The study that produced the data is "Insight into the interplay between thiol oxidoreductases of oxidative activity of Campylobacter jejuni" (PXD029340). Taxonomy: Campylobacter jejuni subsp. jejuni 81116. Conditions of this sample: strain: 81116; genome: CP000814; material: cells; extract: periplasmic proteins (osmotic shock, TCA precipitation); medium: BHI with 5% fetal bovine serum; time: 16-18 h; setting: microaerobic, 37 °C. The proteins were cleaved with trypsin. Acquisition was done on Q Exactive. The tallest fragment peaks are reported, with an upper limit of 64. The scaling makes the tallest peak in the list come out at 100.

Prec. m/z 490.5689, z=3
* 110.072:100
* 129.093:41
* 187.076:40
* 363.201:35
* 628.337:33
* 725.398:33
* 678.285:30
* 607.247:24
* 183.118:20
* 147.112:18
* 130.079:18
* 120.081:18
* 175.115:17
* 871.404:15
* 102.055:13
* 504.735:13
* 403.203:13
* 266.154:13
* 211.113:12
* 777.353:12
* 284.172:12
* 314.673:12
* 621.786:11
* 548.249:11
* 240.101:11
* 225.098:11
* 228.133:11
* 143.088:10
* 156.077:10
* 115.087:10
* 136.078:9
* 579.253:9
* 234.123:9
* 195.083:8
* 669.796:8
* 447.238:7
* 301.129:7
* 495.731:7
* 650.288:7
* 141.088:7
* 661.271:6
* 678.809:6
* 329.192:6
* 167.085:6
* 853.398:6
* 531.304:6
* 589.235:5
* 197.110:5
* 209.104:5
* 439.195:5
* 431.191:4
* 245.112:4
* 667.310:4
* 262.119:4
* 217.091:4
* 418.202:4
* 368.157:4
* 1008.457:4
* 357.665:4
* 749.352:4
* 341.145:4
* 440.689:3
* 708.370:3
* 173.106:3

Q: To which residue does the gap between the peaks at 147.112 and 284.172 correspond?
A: Peak-to-peak difference 137.060; matches histidine (H), residue mass 137.059.

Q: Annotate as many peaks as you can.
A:
ion	m/z
y1+ +K	147.112
y2+ +H	284.172
y3+ +Y	447.238
y7+	871.404
y8+ +H	1008.457
y8++	504.735
y9++ +S	548.249
y10++ +F	621.786
y11++ +N	678.809
b2+ +LN	228.133
y7-H2O+	853.398
y8-H2O++	495.731
y11-H2O++	669.796
b8-NH3++	439.195
THE internal	368.157
imm. E	102.055
imm. H	110.072
imm. F	120.081
imm. Y	136.078

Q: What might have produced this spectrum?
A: LNFSHGTHEYHK
P(correct): 99%